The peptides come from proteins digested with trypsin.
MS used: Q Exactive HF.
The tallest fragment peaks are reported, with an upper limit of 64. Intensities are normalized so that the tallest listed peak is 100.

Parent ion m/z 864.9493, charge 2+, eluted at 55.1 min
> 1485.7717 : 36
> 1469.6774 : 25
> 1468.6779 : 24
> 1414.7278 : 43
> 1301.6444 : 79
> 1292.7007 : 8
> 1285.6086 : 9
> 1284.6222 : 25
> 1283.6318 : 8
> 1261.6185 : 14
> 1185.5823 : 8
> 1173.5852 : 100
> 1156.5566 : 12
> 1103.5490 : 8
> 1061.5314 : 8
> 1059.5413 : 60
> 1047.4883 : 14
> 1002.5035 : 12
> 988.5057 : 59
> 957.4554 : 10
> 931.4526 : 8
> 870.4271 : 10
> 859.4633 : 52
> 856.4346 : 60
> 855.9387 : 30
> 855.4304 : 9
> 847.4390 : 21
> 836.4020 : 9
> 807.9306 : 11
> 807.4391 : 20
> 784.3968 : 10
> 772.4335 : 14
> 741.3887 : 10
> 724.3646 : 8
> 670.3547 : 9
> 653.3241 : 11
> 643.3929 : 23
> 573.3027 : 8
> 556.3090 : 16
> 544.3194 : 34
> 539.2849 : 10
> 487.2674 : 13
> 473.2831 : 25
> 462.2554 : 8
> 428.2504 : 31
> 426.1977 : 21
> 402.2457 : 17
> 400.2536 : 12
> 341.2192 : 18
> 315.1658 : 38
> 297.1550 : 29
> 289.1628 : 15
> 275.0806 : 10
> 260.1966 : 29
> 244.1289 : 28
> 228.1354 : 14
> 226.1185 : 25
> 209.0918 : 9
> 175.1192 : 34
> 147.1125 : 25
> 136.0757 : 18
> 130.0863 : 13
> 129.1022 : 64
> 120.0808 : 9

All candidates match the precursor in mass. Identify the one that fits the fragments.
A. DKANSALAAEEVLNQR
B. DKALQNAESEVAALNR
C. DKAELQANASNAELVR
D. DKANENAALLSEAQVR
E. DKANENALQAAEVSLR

Option B. The b and y ions that match come to 6 for A, 24 for B, 8 for C, 8 for D and 6 for E.

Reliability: near certain
Ions assigned:
- y1, 175.1192
- y2, 289.1628
- y3, 402.2457
- y4, 473.2831
- y5, 544.3194
- y6, 643.3929
- y7, 772.4335
- y8, 859.4633
- y9, 988.5057
- y10, 1059.5413
- y11, 1173.5852
- y12, 1301.6444
- y13, 1414.7278
- y14, 1485.7717
- y15^2, 807.4391
- b2, 244.1289
- b3, 315.1658
- b4, 428.2504
- b5, 556.3090
- b6, 670.3547
- b7, 741.3887
- b8, 870.4271
- b9, 957.4554
- b11, 1185.5823
- y11-17, 1156.5566
- y12-18, 1283.6318
- y12-17, 1284.6222
- b2-18, 226.1185
- b3-18, 297.1550
- b5-17, 539.2849
- b6-17, 653.3241
- b7-17, 724.3646
- a4, 400.2536
- precursor-18^2, 855.9387
- precursor-17^2, 856.4346
- int LN, 228.1354
Probable co-eluting peptide: RNEGVVEFATYSDLK (2+), giving y1 147.1125, y2 260.1966, y4 462.2554, b7 784.3968, b9 1002.5035, b10 1103.5490, b13 1468.6779